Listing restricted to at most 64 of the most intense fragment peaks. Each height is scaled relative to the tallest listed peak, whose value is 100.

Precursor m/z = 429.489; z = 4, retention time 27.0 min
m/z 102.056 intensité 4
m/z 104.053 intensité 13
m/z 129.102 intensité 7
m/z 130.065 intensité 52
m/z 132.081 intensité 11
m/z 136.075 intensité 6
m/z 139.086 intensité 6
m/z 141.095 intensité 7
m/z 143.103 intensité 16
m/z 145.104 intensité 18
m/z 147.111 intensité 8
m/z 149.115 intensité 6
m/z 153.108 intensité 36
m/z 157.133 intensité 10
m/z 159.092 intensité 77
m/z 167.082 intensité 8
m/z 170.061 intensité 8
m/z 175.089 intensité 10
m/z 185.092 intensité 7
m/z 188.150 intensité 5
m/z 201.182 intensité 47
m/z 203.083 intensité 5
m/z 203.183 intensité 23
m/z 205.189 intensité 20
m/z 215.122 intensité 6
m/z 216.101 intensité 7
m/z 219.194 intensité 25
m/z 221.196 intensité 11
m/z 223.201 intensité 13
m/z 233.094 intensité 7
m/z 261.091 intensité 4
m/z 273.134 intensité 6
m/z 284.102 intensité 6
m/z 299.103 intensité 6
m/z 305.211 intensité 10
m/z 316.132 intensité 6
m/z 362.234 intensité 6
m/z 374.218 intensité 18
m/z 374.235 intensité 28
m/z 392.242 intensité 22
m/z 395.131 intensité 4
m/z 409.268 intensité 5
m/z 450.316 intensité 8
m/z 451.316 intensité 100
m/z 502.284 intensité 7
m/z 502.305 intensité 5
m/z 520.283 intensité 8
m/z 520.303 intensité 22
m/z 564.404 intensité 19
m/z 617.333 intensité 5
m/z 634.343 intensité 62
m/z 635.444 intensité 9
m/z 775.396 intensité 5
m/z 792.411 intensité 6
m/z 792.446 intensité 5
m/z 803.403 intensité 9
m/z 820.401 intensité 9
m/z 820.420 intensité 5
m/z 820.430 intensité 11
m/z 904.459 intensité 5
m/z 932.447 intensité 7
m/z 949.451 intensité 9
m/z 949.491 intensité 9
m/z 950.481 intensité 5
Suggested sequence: [iTRAQ8plex]-SQNWEMAIK[iTRAQ8plex] (confidence 99%)
PTMs: an iTRAQ 8-plex tag on the N-terminus and an iTRAQ 8-plex tag on K9
Elemental formula: C62[13C]14H123N19[15N]2O21S
Matched intensity: 41%
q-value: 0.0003
Source protein: Peptidyl-prolyl cis-trans isomerase D (PPID, G3XEW7)
Location: 236-244
Organism: Felis catus
Observed mass: 1713.927 Da
Order taken from the database: none
Peak annotations: 102.056 [E immonium], 104.053 [M immonium], 159.092 [W immonium], 305.211 [whole tag], 392.242 [b1], 451.316 [y1], 502.284 [b2-H2O], 520.303 [b2], 564.404 [y2], 634.343 [b3], 635.444 [y3], 803.403 [b4-NH3], 820.430 [b4], 932.447 [b5-NH3], 949.451 [b5]

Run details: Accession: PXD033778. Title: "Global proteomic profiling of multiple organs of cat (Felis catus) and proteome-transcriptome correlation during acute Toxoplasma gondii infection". Organism of origin: Felis catus. Experimental condition: time: 7 days post-infection. Enzymatic digestion was performed using trypsin. The instrument in this experiment was TripleTOF 5600.